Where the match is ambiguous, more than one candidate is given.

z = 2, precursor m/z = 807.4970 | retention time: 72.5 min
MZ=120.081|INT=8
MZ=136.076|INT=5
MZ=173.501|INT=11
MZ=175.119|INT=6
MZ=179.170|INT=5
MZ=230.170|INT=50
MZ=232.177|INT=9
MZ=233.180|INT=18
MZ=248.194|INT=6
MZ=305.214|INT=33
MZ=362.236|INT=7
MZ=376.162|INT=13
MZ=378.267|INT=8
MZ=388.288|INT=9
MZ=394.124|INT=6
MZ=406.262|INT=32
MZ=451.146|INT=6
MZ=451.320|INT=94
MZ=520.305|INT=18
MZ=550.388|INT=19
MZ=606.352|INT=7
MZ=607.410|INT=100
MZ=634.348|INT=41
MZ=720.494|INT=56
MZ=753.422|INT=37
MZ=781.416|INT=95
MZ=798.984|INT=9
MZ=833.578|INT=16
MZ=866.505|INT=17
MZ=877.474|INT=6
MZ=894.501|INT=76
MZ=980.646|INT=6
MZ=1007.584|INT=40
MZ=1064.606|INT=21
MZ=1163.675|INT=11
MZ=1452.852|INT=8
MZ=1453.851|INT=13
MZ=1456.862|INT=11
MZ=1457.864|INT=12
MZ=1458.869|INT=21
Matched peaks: 451.320 (y1 +K(+304.21)); 550.388 (y2 +V); 607.410 (y3 +G); 720.494 (y4 +I); 833.578 (y5 +I); 980.646 (y6 +F); 406.262 (b1 +(+304.21)-T); 520.305 (b2 +N); 634.348 (b3 +N); 781.416 (b4 +F); 894.501 (b5 +I); 1007.584 (b6 +I); 1064.606 (b7 +G); 1163.675 (b8 +V); 877.474 (b5-NH3); 378.267 (a1); 606.352 (a3); 753.422 (a4); 866.505 (a5); 798.984 (parent-NH3 2+); 376.162 (internal NNF); 120.081 (Imm-F); 305.214 (cleaved tag)
Suggested sequence: (+304.21)-TNNFIIGVK(+304.21) [99%]
Theoretical neutral mass: 1612.9798 Da
Error: -0.2 ppm
Share of listed intensity explained: 79%
Bonds covered: 8 of 8
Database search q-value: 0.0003
Measured neutral mass: 1612.979 Da
Order not shown by the fragments: none

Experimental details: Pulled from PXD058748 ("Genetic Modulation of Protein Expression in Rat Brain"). The biological material was derived from Rattus norvegicus. Sample details: material: whole brain. Digestion of the proteins employed trypsin. Spectra from Orbitrap Fusion, fragmentation method HCD.